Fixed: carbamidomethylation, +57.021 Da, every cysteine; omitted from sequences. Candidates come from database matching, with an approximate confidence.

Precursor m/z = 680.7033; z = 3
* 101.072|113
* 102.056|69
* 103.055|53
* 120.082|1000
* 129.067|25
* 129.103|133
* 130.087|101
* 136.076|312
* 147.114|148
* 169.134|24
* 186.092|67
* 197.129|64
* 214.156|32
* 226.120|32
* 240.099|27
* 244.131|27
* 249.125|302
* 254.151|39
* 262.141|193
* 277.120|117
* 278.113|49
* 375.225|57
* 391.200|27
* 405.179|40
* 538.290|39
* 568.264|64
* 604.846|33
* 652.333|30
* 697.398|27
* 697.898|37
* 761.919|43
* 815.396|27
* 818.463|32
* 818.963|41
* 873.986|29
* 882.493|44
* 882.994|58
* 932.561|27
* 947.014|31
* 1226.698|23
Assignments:
y1 +K: 147.114
y2 +D: 262.141
y3 +L: 375.225
y4 +Y: 538.290
y5 +N: 652.333
y6 +Y: 815.396
y11²⁺: 697.398
y12²⁺ +E: 761.919
y13²⁺ +L: 818.463
y14²⁺ +Q: 882.493
y15²⁺ +E: 947.014
b2 +FE: 277.120
b3 +Q: 405.179
y1-H2O: 129.103
y1-NH3: 130.087
y2-H2O: 244.131
y14-NH3²⁺: 873.986
b10-NH3²⁺: 604.846
a2: 249.125
int(PV-CO): 169.134
int(PV): 197.129
int(YN): 278.113
int(LYN): 391.200
Q immonium: 101.072
E immonium: 102.056
F immonium: 120.082
Y immonium: 136.076
y11²⁺ isotope: 697.898
y13²⁺ isotope: 818.963
y14²⁺ isotope: 882.994
Putative peptide: FEQLELRPVLYNYLDK [0.99]
PTMs: none | Chemical formula: C96H146N22O27 | Calculated monoisotopic mass: 2039.0728 Da | Error: +7.5 ppm | Matched intensity: 89% | Cleavages seen: 11 of 15 | Taxon: Equus caballus

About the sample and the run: Sample organism: Equus caballus. Conditions of this sample: material: synovial fluid; extract: ProteoMiner depleted. Proteins were digested with trypsin. Mass spectrometer used: Q Exactive.